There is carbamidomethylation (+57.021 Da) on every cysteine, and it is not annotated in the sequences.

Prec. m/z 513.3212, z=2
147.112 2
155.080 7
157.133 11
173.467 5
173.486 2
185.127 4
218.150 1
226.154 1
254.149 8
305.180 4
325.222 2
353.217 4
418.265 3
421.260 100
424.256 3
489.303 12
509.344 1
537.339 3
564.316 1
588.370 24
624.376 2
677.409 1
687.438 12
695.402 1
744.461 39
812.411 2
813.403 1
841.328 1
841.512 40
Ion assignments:
147.11: y1
155.08: PG internal
157.13: a2
185.13: b2
218.15: y2
254.15: PGV internal
305.18: y3
353.22: PGVV internal
418.27: y4
421.26: y9(2+)
424.26: PGVVA internal
489.30: y5
509.34: a6
537.34: b6
588.37: y6
687.44: y7
744.46: y8
841.51: y9
Call: ALPGVVALSAK
Estimated probability: 99%
Modifications: none
Monoisotopic mass: 1024.6281 Da
Precursor mass error: -0.2 ppm
Intensity explained: 93%
Bonds covered: 9 of 10
Taxon: Schizosaccharomyces japonicus
Residues the ladder does not order: A1-L2

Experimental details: This one is from Schizosaccharomyces japonicus. Conditions of this sample: material: vegetative cells; genotype: parental strain (untagged); treatment: no bait (parental control); extract: streptavidin enrichment of biotinylated proteins. For digestion, trypsin was used. Spectra were acquired by HCD fragmentation; the instrument was Orbitrap Fusion.